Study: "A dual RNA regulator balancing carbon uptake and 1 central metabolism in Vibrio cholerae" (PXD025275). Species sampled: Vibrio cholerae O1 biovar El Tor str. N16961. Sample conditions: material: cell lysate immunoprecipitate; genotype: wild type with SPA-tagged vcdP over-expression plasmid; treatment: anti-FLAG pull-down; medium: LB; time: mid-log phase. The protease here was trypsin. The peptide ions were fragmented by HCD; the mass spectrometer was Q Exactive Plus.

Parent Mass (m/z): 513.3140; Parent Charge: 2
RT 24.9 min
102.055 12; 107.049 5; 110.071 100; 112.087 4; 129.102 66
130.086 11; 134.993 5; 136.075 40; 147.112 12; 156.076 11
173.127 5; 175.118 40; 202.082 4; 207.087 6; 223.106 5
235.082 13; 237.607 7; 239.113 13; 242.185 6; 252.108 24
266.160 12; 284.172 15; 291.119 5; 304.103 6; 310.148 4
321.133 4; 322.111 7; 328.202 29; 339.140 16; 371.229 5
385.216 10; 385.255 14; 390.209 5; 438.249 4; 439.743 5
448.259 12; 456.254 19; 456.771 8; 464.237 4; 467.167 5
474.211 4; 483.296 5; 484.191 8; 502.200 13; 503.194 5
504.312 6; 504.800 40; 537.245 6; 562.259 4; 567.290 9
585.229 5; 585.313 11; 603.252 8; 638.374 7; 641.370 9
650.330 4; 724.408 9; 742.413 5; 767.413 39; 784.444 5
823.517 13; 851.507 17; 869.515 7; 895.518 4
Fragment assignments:
- 175.118: y_1
- 385.255: y_3
- 328.202: y_5^2+
- 784.444: y_6
- 456.771: y_7^2+
- 242.185: b_2
- 371.229: b_3
- 641.370: b_5
- 851.507: b_7
- 638.374: y_5-NH3
- 767.413: y_6-NH3
- 448.259: y_7-NH3^2+
- 823.517: a_7
- 504.312: precursor-H2O^2+
- 504.800: precursor-NH3^2+
- 102.055: E immonium
- 112.087: R-NH3 immonium
Best match: LKENRPLR [0.99]
Calculated mass: 1024.6142 Da; Explained intensity: 33%; Cleavages seen: 5 of 7; Observed mass: 1024.613 Da; Order not fixed by the main ion series: N4-R5, P6-L7